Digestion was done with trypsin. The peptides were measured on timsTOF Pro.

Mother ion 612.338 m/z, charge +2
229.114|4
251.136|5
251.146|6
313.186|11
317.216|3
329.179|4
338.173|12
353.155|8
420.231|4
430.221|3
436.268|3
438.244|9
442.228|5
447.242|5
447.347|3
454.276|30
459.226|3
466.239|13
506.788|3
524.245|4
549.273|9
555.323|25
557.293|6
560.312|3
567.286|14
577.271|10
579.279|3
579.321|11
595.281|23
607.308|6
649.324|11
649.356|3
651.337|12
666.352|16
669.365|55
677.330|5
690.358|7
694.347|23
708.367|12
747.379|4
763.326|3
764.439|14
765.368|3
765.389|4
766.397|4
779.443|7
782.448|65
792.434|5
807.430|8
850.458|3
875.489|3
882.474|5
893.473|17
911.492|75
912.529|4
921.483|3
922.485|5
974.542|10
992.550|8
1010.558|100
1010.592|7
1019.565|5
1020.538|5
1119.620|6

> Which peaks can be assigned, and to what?
317.216 (y3 +LGK), 454.276 (y4 +H), 782.448 (y7 +INT), 911.492 (y8 +E), 1010.558 (y9 +V), 313.186 (b3 +NVV), 442.228 (b4 +E), 1020.538 (b9), 436.268 (y4-H2O), 764.439 (y7-H2O), 893.473 (y8-H2O), 447.242 (y8-H2O^2), 992.550 (y9-H2O), 651.337 (b6-H2O), 329.179 (internal INT), 353.155 (internal NTH), 466.239 (internal INTH)

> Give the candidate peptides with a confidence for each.
1) NVVEINTHLGK (confidence 99%)

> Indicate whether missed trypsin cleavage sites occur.
Zero missed sites.

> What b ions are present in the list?
b3, b4 and b9.